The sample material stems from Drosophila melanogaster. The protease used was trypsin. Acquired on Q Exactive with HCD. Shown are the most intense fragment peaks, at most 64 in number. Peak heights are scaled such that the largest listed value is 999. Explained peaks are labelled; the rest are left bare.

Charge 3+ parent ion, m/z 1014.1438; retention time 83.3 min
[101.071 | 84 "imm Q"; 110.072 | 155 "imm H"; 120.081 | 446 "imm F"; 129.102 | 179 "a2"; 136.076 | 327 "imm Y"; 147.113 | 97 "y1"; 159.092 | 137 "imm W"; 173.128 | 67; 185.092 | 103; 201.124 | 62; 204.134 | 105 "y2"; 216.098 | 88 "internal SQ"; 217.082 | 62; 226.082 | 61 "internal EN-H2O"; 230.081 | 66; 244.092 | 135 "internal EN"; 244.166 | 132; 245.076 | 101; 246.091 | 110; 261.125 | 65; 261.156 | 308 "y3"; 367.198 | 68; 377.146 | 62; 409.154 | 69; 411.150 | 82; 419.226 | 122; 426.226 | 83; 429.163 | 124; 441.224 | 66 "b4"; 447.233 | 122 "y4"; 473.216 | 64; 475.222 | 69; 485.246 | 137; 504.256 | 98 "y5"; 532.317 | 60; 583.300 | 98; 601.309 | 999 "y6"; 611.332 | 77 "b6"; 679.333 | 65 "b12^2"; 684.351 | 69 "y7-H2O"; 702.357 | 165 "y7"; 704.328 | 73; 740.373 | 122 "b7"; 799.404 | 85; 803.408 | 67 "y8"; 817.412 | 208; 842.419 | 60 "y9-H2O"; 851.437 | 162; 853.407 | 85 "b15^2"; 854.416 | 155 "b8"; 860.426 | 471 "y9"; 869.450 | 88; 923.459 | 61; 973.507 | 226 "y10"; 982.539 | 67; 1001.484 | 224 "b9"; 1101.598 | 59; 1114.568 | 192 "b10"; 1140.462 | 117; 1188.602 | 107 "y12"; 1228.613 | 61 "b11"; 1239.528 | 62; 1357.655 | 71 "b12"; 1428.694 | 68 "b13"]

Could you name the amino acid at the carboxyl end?
Lysine [K].

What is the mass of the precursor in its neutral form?
3039.410 Da; that is (m/z − 1.00728) times 3.

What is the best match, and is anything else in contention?
GVFHGLENFINEANYM(ox)SQIGTTPGWGGK
Conf.: 99%

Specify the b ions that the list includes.
b4, b6, b7, b8, b9, b10, b11, b12, b13 and b15.

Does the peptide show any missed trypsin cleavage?
No missed sites.